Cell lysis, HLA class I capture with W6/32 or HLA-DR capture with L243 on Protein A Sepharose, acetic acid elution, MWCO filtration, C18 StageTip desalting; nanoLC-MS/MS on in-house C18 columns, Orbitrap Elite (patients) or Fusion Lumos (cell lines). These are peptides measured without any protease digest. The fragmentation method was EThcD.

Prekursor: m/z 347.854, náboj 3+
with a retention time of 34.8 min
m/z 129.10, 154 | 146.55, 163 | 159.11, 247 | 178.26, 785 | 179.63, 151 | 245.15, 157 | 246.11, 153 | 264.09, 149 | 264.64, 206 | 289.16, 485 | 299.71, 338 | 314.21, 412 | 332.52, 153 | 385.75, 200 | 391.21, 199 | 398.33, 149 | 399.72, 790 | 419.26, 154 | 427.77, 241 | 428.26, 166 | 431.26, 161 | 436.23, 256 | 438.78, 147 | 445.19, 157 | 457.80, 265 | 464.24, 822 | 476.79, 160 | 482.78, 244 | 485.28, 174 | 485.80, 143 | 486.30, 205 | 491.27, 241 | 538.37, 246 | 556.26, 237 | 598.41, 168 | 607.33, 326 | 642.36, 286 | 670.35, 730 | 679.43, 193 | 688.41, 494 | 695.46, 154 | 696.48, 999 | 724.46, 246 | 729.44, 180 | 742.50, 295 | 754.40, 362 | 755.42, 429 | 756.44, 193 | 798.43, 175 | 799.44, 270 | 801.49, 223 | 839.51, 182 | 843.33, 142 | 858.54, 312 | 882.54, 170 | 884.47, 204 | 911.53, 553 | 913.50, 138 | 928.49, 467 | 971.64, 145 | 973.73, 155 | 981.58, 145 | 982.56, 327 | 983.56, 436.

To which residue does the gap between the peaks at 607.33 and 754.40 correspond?
Gap: 147.07 | Match: phenylalanine (F) | Residue mass: 147.07

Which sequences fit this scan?
DRFHPKEL
Probability correct: 0.99

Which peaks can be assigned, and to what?
ion	m/z
y4	486.30
z5	607.33
z6	754.40
b4	556.26
b6²⁺	391.21
c2	289.16
c3	436.23
c5	670.35
c6	798.43
c6²⁺	399.72
c7²⁺	464.24

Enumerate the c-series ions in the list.
c2, c3, c5, c6 and c7.

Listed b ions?
b4 and b6.

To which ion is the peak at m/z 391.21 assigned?
At m/z 391.21 the ion is b6²⁺, which denotes the first 6 residues (DRFHPK), charge 2+.

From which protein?
eIF-2-alpha kinase GCN2 (EIF2AK4, Q9P2K8), residues 1149 to 1156.